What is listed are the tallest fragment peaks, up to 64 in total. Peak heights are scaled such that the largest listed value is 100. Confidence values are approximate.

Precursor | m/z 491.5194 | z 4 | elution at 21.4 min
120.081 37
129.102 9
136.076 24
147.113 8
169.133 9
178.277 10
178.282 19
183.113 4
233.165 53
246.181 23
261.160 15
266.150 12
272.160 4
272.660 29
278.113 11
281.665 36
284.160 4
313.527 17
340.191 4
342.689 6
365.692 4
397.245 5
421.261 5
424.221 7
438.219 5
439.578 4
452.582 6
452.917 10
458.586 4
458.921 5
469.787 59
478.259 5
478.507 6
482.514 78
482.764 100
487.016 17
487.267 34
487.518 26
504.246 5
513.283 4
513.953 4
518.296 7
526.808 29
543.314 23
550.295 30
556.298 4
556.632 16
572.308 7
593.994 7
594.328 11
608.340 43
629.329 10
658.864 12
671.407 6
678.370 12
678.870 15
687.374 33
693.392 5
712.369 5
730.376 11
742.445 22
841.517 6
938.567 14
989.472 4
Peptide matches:
#1 FIETVGTYNPVAKPAEVK - 99%
Modifications: none
Precursor mass error: +1.2 ppm
Explained intensity: 57%
Backbone bonds with an ion: 12 of 17
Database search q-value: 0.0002
Protein match: Small ribosomal subunit protein bS16 (rpsP, P21474)
Protein's organism: Bacillus subtilis
Precursor neutral mass: 1962.048 Da
Assignments:
120.081,imm. F
129.102,y1-H2O
136.076,imm. Y
147.113,y1
233.165,a2
246.181,y2
261.160,b2
272.160,y5^2
278.113,int. YN
313.527,y9^3
421.261,y8^2
439.578,y12^3
458.586,y13^3
458.921,y13^3 13C
469.787,y9^2
487.016,prec-H2O^4
487.267,prec-NH3^4
487.518,prec-NH3^4 13C
518.296,y10-NH3^2
526.808,y10^2
543.314,y5
572.308,b5-H2O
608.340,y11^2
629.329,b6-H2O
658.864,y12^2
671.407,y6
678.370,y13-H2O^2
678.870,y13-H2O^2 13C
687.374,y13^2
730.376,b7-H2O
742.445,y7
841.517,y8
938.567,y9

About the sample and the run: The sample under study is from Bacillus subtilis subsp. subtilis str. 168. In-cell crosslinking mass spectrometry with the cleavable crosslinker DSSO was used to map protein-protein interactions in Bacillus subtilis. For this dataset the soluble proteome of crosslinked cells was separated by protein size exclusion chromatography into pools, each digested, with crosslinked peptides enriched and fractionated by cation exchange and peptide size exclusion chromatography before LC-MS; results were used to validate AlphaFold-Multimer models. Experimental condition: strain: 168; material: cells, soluble proteome; treatment: in-cell crosslinking with DSSO; extract: crosslinked peptides enriched by cation exchange and size exclusion chromatography. Protein cleavage by trypsin. Mass spectrometer: Orbitrap Fusion Lumos.